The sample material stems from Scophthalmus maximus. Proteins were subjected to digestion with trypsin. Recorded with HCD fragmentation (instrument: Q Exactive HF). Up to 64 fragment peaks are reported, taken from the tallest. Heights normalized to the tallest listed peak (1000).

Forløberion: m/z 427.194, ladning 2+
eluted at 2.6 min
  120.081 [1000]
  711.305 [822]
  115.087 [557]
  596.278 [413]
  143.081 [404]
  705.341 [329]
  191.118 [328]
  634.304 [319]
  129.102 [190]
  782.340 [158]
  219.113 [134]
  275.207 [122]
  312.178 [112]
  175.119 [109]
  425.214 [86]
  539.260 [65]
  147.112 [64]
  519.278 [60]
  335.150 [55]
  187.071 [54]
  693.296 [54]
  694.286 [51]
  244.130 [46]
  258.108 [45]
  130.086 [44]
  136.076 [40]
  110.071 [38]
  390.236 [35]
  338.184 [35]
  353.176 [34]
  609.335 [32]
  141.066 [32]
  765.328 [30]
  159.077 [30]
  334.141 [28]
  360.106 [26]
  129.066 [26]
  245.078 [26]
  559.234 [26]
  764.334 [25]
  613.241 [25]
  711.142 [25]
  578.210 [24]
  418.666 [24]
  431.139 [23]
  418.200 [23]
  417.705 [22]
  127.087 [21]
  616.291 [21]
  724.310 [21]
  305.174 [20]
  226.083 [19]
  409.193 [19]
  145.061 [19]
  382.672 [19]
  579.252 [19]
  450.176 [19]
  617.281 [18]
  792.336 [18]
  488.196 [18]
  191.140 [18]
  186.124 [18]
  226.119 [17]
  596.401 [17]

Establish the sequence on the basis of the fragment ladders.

The precursor is at m/z 427.194, its charge is 2+, and its neutral mass is 852.373 Da.

y-ion series, C-terminus onward, starting at 19.018 (water plus a proton):
y1 175.119: +156.101 = R
y2 338.184: +163.065 = Y
y3 425.214: +87.030 = S
y4 539.260: +114.046 = N
y5 596.278: +57.018 = G
y6 711.305: +115.027 = D
y7 782.340: +71.035 = A
From the last y ion to the intact peptide (MH+): 71.04 = A

b series from the N-terminal end, starting value H+ (1.007):
b2 143.081: +142.074 = possibly A + A
b3 258.108: +115.027 = D

Peptide: AADGNSYR | calculated mass: 852.373 Da.

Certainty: very high
Peak labels:
| m/z | ion |
|---|---|
| 175.119 | y1 |
| 338.184 | y2 |
| 425.214 | y3 |
| 539.260 | y4 |
| 596.278 | y5 |
| 711.305 | y6 |
| 782.340 | y7 |
| 143.081 | b2 |
| 258.108 | b3 |
| 579.252 | y5-NH3 |
| 693.296 | y6-H2O |
| 694.286 | y6-NH3 |
| 764.334 | y7-H2O |
| 382.672 | y7-H2O++ |
| 115.087 | a2 |
| 159.077 | internal-AD-CO |
| 187.071 | internal-AD |
| 136.076 | imm Y |
Another precursor seems to contribute: FADEDKK, 2+, precursor 426.71. Ions: y1 147.112, b2 219.113, y2 275.207, b3 334.141, y3 390.236, y4 519.278, b5 578.210, y5 634.304, y6 705.341